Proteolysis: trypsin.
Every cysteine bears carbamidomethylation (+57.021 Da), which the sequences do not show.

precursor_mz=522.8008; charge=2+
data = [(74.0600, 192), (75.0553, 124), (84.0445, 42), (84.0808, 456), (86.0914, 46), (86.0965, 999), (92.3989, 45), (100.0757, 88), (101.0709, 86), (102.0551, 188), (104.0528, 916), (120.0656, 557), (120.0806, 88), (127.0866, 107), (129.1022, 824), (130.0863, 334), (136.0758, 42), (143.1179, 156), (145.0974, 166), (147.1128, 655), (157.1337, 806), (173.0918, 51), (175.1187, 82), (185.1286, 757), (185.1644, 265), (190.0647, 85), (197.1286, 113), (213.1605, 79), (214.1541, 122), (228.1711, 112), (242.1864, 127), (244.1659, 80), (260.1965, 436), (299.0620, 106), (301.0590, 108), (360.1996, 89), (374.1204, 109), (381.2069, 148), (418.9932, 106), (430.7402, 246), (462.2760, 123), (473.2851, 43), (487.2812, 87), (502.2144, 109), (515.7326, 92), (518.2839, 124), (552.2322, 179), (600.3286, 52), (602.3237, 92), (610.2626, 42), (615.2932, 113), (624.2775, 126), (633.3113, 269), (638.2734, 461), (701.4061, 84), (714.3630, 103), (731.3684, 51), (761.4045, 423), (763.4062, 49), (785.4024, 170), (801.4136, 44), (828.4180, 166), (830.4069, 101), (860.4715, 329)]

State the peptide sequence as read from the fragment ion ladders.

The neutral mass of the precursor (m/z 522.8008, 2+) is 1043.587 Da.

y series read C-terminus first; origin at water plus a proton (19.018):
y1 147.1128: +128.0950 = K
y2 260.1965: +113.0837 = L/I
y4 518.2839: +258.0874 = a gap consistent with E + E
y5 633.3113: +115.0274 = D
y6 761.4045: +128.0932 = K
y7 860.4715: +99.0670 = V
From the last y ion to the whole peptide (MH+): 184.12 = possibly A + L/I

b ions: N-terminus first, starting mass one proton (1.007):
b2 185.1286: +184.1213 = possibly A + L/I
b(n) 785.4024: +600.2738 = residues left unassigned
The gap from the last b ion to the whole peptide (MH+, less water) is 241.18, which corresponds to possibly K + L/I

These singly charged ions give only part of the sequence: (184.1213 Da)VKD(258.0874 Da)LK. L stands for leucine or isoleucine, which have the same mass.

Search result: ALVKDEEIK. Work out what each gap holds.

The gap of 184.1213 is AL, calculated 184.121.
The gap of 258.0874 is EE, calculated 258.085.
The whole peptide comes to 1043.586 Da, against 1043.587 measured.

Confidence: high, 99%
Fragment assignments: immonium E-H2O = 84.04 | immonium K-NH3 = 84.08 | immonium L/I = 86.10 | immonium E = 102.06 | y1-H2O = 129.10 | y1-NH3 = 130.09 | y1 = 147.11 | a2 = 157.13 | b2 = 185.13 | internal LV-CO = 185.16 | internal LV = 213.16 | internal VK = 228.17 | y2-H2O = 242.19 | y2 = 260.20 | internal DEE = 374.12 | y6++ = 381.21 | y7++ = 430.74 | y8++ = 487.28 | internal KDEE = 502.21 | y4 = 518.28 | y5-H2O = 615.29 | y5 = 633.31 | y6 = 761.40 | b7 = 785.40 | y7 = 860.47